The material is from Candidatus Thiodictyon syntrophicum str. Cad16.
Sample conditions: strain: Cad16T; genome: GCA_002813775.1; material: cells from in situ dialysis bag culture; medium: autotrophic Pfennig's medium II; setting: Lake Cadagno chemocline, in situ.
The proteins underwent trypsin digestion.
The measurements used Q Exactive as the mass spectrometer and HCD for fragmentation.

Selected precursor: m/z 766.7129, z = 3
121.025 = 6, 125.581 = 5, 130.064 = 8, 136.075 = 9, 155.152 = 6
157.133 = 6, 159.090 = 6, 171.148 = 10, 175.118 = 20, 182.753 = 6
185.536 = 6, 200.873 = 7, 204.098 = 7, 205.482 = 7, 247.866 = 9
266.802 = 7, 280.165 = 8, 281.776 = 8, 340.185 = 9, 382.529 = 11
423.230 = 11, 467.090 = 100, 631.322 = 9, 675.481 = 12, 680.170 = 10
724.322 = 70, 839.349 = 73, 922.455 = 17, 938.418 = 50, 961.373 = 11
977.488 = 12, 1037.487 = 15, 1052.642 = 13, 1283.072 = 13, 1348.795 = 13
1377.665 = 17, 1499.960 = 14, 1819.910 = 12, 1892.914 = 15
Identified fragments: 175.118: y1 +R, 724.322: y6, 839.349: y7 +D, 938.418: y8 +V, 1037.487: y9 +V, 922.455: b9, 631.322: b12^2 +PEL, 340.185: internal PEL, 423.230: internal VSHV, 136.075: imm. Y
Candidate: DSPSLVSHVPELVVDGYEEAR, probable, 90%
PTMs: none; Formula: C100H156N26O36; Theoretical neutral mass: 2297.1176 Da; Mass error: -0.3 ppm; Explained intensity: 43%; Bond coverage: 6 of 20; Observed mass: 2297.117 Da